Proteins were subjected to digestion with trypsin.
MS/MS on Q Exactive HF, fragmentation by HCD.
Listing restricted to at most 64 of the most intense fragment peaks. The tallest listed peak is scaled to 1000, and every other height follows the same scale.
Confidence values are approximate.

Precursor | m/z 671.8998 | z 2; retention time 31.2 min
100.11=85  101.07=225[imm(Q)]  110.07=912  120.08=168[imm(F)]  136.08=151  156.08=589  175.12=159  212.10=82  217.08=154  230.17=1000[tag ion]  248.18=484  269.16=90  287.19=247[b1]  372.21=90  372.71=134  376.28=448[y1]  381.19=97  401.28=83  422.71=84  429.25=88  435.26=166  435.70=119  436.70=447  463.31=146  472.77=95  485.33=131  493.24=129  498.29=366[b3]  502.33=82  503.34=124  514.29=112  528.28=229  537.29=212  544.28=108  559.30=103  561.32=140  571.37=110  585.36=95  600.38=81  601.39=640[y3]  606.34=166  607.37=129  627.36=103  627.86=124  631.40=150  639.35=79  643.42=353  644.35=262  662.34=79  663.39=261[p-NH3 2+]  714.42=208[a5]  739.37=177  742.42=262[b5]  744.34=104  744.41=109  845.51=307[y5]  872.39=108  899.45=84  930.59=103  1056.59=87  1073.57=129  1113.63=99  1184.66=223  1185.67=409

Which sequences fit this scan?
[TMT6plex]-GPNPFPQK[TMT6plex] - 0.90

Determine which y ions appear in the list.
y1, y3 and y5.

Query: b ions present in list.
b1, b3 and b5.

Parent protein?
E3 ubiquitin-protein ligase (Ubr2, D5MTH0), residues 53 to 60 (not unique: other genes encoding it, 1).

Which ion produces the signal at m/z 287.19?
m/z 287.19 represents b1, namely the first residue (G), charge 1+.